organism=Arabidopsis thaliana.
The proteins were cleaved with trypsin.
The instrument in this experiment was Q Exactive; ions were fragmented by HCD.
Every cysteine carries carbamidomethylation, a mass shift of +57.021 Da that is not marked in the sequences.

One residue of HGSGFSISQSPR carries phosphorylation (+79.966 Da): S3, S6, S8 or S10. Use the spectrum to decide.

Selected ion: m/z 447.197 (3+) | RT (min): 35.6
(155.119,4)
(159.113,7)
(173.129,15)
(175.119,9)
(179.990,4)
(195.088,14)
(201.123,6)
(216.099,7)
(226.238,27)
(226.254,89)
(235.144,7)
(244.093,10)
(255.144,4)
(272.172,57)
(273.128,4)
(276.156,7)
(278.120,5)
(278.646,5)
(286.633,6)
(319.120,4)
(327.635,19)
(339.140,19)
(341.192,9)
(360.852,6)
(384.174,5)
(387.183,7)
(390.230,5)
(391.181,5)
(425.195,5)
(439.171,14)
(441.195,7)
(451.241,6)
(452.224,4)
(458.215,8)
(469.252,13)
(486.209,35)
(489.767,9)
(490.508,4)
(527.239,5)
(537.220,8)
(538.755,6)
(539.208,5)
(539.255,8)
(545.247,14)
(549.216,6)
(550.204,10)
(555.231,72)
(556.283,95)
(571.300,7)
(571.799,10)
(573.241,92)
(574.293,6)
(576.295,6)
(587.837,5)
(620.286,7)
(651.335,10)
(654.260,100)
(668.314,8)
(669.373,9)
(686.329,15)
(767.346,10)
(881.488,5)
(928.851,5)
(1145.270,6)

Modification site S10, peptide HGSGFSISQS(ph)PR. Judged by b_8^2+ at 387.183 and y_3 at 439.171, the fit is to S10 and not to S8. There is a fit between y_5^2+ at 327.635, b_6 at 573.241 and y_5 at 654.260 and S10, and none between y_5^2+ at 327.635, b_6 at 573.241 and y_5 at 654.260 and S6. When tested against b_5 at 486.209, b_6 at 573.241 and y_5 at 654.260, the placement at S10 holds and the placement at S3 does not.

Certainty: 0.99
Fragment annotation: {"175.119": "y_1", "272.172": "y_2", "439.171": "y_3", "654.260": "y_5", "327.635": "y_5^2+", "767.346": "y_6", "384.174": "y_6^2+", "195.088": "b_2", "339.140": "b_4", "486.209": "b_5", "573.241": "b_6", "686.329": "b_7", "387.183": "b_8^2+", "255.144": "y_2-NH3", "341.192": "y_3-H3PO4", "469.252": "y_4-H3PO4", "549.216": "y_4-H2O", "550.204": "y_4-NH3", "556.283": "y_5-H3PO4", "278.646": "y_5-H3PO4^2+", "319.120": "y_5-NH3^2+", "669.373": "y_6-H3PO4", "555.231": "b_6-H2O", "278.120": "b_6-H2O^2+", "668.314": "b_7-H2O", "458.215": "a_5", "545.247": "a_6", "441.195": "parent-H2O^3+", "173.129": "int SI-CO", "201.123": "int SI", "216.099": "int SQ"}